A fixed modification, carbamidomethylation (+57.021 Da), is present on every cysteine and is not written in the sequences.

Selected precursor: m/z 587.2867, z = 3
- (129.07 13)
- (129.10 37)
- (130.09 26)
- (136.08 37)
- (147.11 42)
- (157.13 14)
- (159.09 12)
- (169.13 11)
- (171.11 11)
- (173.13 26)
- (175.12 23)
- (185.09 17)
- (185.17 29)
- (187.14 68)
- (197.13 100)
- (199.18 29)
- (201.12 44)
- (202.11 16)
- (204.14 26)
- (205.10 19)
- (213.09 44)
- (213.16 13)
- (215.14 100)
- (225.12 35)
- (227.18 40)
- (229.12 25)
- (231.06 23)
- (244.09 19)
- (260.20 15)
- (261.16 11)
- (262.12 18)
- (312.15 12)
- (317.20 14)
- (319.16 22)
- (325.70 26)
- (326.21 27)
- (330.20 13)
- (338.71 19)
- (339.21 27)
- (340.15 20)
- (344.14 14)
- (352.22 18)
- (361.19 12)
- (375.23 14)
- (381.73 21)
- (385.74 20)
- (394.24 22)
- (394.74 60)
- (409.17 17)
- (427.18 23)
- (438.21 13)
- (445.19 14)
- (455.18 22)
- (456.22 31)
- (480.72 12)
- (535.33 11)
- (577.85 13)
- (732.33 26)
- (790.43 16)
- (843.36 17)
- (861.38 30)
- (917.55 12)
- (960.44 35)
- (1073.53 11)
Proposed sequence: ELDDLTLVEFEHN(deam)GK (0.99)
Mods: deamidation on N13
Chemical formula: C77H118N18O29
Precursor error: +4.0 ppm
Intensity explained: 33%
Source protein: rRNA biogenesis protein RRP5 (let-716, Q18038)
Residues: 829-843
Precursor neutral mass: 1758.838 Da
Peak labels:
- (129.07 13) none
- (129.10 37) y1-H2O
- (130.09 26) y1-NH3
- (136.08 37) none
- (147.11 42) y1
- (157.13 14) none
- (159.09 12) none
- (169.13 11) none
- (171.11 11) none
- (173.13 26) none
- (175.12 23) none
- (185.09 17) none
- (185.17 29) none
- (187.14 68) none
- (197.13 100) none
- (199.18 29) none
- (201.12 44) none
- (202.11 16) none
- (204.14 26) y2
- (205.10 19) none
- (213.09 44) none
- (213.16 13) none
- (215.14 100) a2
- (225.12 35) b2-H2O
- (227.18 40) none
- (229.12 25) none
- (231.06 23) none
- (244.09 19) none
- (260.20 15) none
- (261.16 11) none
- (262.12 18) none
- (312.15 12) none
- (317.20 14) none
- (319.16 22) y3
- (325.70 26) none
- (326.21 27) none
- (330.20 13) none
- (338.71 19) none
- (339.21 27) none
- (340.15 20) b3-H2O
- (344.14 14) internal-LDD
- (352.22 18) none
- (361.19 12) none
- (375.23 14) none
- (381.73 21) none
- (385.74 20) none
- (394.24 22) none
- (394.74 60) none
- (409.17 17) none
- (427.18 23) none
- (438.21 13) y4-H2O
- (445.19 14) internal-DDLT
- (455.18 22) b4-H2O
- (456.22 31) y4
- (480.72 12) y8++
- (535.33 11) none
- (577.85 13) none
- (732.33 26) y6
- (790.43 16) none
- (843.36 17) y7-H2O
- (861.38 30) y7
- (917.55 12) none
- (960.44 35) y8
- (1073.53 11) y9

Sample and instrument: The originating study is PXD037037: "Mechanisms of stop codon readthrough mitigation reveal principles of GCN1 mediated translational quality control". Species listed for the study: Caenorhabditis elegans and Homo sapiens. Protease: trypsin. The spectra come from Q Exactive HF, and fragmentation was by HCD.